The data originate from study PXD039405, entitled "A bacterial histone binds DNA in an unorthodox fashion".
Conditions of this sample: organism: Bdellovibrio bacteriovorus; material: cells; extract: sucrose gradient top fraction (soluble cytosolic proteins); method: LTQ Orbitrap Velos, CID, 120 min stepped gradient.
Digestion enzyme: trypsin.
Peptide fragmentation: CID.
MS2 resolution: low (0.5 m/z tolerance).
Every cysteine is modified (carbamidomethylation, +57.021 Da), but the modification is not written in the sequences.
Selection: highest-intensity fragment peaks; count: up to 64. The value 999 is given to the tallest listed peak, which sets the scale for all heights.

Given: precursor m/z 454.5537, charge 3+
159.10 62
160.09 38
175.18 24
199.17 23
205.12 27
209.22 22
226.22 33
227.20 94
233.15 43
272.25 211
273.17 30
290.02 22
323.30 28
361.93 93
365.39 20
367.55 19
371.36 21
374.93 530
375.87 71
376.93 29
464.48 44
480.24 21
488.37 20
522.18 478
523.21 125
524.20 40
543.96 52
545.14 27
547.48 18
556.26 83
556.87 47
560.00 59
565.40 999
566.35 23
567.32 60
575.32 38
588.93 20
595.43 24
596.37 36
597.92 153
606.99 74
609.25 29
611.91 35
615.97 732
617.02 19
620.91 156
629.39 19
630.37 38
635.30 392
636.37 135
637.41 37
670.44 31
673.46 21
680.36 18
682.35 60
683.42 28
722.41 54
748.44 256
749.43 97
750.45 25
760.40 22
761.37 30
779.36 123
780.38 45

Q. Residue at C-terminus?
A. Arginine, R.

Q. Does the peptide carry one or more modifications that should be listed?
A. Nope.

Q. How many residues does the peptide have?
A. Peptide length = 12 residues.

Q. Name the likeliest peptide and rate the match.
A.
#1 MTSDSQHSLVTR (confident)

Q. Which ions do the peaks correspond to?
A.
| m/z | ion |
|---|---|
| 175.18 | y1 |
| 374.93 | y3 |
| 488.37 | y4 |
| 575.32 | y5 |
| 565.40 | y10^2+ |
| 615.97 | y11^2+ |
| 233.15 | b2 |
| 522.18 | b5 |
| 556.26 | y10-H2O^2+ |
| 205.12 | a2 |
| 375.87 | y3 isotope |
| 523.21 | b5 isotope |

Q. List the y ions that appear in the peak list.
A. y1, y3, y4, y5, y10 and y11.